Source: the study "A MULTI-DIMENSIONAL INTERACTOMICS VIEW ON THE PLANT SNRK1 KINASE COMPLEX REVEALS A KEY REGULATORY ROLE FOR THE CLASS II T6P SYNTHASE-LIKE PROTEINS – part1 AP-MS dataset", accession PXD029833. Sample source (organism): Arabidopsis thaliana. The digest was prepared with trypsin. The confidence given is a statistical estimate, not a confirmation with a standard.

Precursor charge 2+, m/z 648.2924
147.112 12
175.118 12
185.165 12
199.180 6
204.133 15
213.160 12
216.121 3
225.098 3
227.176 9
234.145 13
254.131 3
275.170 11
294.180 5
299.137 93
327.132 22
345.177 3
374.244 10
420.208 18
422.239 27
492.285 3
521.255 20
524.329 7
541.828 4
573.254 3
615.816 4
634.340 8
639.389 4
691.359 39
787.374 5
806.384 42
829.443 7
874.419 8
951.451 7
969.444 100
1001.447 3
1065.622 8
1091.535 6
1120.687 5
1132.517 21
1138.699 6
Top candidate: YYYN(deam)GLTGESK
Conf.: 99%
Mods: deamidation on N4
Molecular formula: C59H82N12O21
Theoretical neutral mass: 1294.5717 Da
Intensity explained: 66%
Observed mass: 1294.570 Da
Peak assignments: 147.112: y1, 234.145: y2, 299.137: a2, 327.132: b2, 345.177: y3-H2O, 420.208: y4, 521.255: y5, 634.340: y6, 691.359: y7, 806.384: y8, 951.451: y9-H2O, 969.444: y9, 1132.517: y10